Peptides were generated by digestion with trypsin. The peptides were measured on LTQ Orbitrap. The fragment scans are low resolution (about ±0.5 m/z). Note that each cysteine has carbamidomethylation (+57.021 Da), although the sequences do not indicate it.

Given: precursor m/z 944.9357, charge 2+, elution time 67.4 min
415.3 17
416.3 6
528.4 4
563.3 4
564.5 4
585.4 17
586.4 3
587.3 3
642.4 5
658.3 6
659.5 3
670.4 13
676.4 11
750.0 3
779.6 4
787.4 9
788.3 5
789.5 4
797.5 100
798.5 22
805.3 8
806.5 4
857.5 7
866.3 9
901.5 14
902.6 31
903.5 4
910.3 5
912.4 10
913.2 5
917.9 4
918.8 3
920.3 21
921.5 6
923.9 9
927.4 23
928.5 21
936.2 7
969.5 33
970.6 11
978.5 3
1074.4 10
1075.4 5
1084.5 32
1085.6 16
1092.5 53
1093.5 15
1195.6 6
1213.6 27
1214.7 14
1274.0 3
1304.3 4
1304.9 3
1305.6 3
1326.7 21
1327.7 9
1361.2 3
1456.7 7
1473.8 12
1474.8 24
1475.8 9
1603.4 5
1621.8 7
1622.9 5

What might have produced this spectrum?
ASQEFLEDGDPDGLFSR[Label:13C(6)]
Confidence: confident

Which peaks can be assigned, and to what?
415.3 y3, 528.4 y4, 585.4 y5, 797.5 y7, 912.4 y8, 969.5 y9, 1084.5 y10, 1213.6 y11, 1326.7 y12, 1473.8 y13, 866.3 y15++, 563.3 b5, 676.4 b6, 805.3 b7, 920.3 b8, 1092.5 b10, 1474.8 b14, 1621.8 b15, 779.6 y7-H2O, 1195.6 y11-H2O, 658.3 b6-H2O, 787.4 b7-H2O, 902.6 b8-H2O, 1074.4 b10-H2O, 936.2 precursor-H2O++, 586.4 y5 13C, 798.5 y7 13C, 806.5 b7 13C, 970.6 y9 13C, 1085.6 y10 13C, 1093.5 b10 13C, 1214.7 y11 13C, 1327.7 y12 13C, 1475.8 b14 13C, 1622.9 b15 13C

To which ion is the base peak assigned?
The peak at m/z 797.5 belongs to y7, i.e. the last 7 residues (PDGLFSR), charge 1+.

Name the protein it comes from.
Zinc finger CCCH-type antiviral protein 1 (Zc3hav1, Q3UPF5), residues 323 to 339.